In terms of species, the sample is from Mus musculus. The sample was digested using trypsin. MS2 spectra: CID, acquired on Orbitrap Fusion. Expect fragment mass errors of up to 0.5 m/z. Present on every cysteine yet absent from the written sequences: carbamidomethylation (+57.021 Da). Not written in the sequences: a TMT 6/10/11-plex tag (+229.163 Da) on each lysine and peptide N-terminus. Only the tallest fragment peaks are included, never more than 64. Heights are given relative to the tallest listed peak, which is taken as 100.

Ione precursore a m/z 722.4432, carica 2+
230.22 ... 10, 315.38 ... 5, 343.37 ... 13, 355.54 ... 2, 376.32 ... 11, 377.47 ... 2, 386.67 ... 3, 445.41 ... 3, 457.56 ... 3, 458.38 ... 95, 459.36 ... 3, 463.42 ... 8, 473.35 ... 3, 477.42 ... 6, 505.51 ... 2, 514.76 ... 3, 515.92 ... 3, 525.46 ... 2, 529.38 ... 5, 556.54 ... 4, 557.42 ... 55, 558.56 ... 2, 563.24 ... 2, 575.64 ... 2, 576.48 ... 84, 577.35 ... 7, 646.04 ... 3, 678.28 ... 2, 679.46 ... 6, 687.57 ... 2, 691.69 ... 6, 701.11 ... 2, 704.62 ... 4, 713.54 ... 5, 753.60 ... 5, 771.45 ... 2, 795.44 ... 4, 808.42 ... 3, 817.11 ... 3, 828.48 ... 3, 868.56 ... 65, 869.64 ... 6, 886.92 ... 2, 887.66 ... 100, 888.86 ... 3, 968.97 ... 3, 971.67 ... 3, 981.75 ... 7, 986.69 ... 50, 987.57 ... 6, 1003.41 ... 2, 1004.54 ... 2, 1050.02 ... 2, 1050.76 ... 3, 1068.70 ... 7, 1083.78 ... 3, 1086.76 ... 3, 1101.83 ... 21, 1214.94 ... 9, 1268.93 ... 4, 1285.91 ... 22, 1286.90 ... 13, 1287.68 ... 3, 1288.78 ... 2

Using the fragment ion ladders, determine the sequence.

With m/z 722.4432 and charge 2+, the precursor has a neutral mass of 1442.872 Da.

Series: y; read from: C-terminus; start: water plus a proton (19.018):
y1 376.32: +357.30 = K(+229.16)
y2 463.42: +87.10 = S
y3 576.48: +113.06 = L/I
y? 887.66: +311.18 = a gap, not read here
y? 986.69: +99.03 = V
y? 1101.83: +115.14 = D
What is left from the last y ion to MH+: 342.05 = L/I with the terminal +229.16

b series read N-terminus first; origin at a proton (1.007):
b1 343.37: +342.36 = L/I with the terminal +229.16
b2 458.38: +115.01 = D
b3 557.42: +99.04 = V
b5 753.60: +196.18 = a mass that would fit P + V
b6 868.56: +114.96 = D
b7 981.75: +113.19 = L/I
b8 1068.70: +86.95 = S
MH+ - H2O - last b ion: 357.17 = K(+229.16)

Putting the steps together: LDV[196.18]DLSK. This is not a full sequence. L is written for L/I.

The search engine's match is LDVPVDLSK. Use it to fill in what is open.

Gap 196.18 -> PV (196.121)
Peptide mass: 1442.875 Da (calculated).

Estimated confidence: high
What each peak is: y1+ = 376.32, y2+ = 463.42, y3+ = 576.48, y6+ = 887.66, y7+ = 986.69, y8+ = 1101.83, b1+ = 343.37, b2+ = 458.38, b3+ = 557.42, b5+ = 753.60, b6+ = 868.56, b7+ = 981.75, b8+ = 1068.70, y2-H2O+ = 445.41, y8-H2O+ = 1083.78, b8-H2O+ = 1050.76, a1+ = 315.38, a3+ = 529.38, precursor-H2O++ = 713.54, y1+ isotope = 377.47, b2+ isotope = 459.36, y3+ isotope = 577.35, y7+ isotope = 987.57